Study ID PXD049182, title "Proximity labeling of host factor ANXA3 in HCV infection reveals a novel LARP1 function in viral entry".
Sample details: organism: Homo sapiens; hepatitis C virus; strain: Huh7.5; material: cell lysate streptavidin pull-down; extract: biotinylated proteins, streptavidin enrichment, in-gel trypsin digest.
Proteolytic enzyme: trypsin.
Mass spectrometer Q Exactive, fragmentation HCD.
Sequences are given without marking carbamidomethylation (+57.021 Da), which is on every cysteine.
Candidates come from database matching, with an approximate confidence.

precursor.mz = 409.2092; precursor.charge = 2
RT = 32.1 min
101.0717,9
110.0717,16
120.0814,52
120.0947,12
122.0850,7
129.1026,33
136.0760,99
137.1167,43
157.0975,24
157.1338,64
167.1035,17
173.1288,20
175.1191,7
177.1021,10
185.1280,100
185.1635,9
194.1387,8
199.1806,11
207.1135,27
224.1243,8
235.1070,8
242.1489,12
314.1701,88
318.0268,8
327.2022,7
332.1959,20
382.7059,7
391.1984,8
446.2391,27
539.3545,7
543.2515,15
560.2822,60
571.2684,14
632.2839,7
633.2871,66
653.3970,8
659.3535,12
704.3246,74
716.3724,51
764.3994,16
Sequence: IAGFDER(+10) [very high, 98%]
Elemental formula: C29[13C]6H54N6[15N]4O12
Error: +4.0 ppm
Intensity explained: 42%
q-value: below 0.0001
Source protein: DNA-dependent protein kinase catalytic subunit (PRKDC, P78527)
Residues: 3719-3725
Precursor neutral mass: 816.404 Da
Peak labels:
immonium F 120.0814
a2 157.1338
b2 185.1280
b3 242.1489
y2 314.1701
b6 633.2871
y6 704.3246